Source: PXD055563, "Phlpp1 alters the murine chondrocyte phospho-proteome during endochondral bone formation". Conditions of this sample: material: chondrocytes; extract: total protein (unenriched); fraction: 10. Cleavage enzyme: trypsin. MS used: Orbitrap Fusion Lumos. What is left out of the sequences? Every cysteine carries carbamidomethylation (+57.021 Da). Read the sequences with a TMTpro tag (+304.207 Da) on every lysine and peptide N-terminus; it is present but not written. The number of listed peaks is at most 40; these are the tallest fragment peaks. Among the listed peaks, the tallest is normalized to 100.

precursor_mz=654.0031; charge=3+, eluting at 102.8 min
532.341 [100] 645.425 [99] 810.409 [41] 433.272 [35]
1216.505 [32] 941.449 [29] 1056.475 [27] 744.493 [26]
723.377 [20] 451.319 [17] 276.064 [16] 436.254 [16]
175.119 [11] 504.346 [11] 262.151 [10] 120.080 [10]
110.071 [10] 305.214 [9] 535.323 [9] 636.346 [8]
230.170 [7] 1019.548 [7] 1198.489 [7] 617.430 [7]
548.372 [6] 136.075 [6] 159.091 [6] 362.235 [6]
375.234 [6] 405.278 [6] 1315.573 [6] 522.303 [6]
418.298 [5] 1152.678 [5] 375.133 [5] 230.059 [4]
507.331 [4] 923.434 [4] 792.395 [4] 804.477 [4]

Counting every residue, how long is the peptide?
It has 15 residues.

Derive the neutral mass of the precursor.
The m/z less the proton mass (1.00728), all multiplied by 3, is 1958.987 Da.

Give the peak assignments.
532.341: b3, 645.425: b4, 810.409: y7, 433.272: b2, 1216.505: y10, 941.449: y8, 1056.475: y9, 744.493: b5, 723.377: y6, 276.064: internal-CD, 175.119: y1, 504.346: a3, 262.151: y2, 120.080: immonium F, 305.214: whole tag, 636.346: y5, 1019.548: b7, 1198.489: y10-H2O, 617.430: a4, 362.235: b1, 375.234: y3, 405.278: a2, 1315.573: y11, 522.303: y4, 375.133: internal-VCD, 923.434: y8-H2O, 792.395: y7-H2O

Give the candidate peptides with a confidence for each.
GAVLVCDMSSNFLSR (confident)

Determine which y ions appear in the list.
y1, y2, y3, y4, y5, y6, y7, y8, y9, y10 and y11.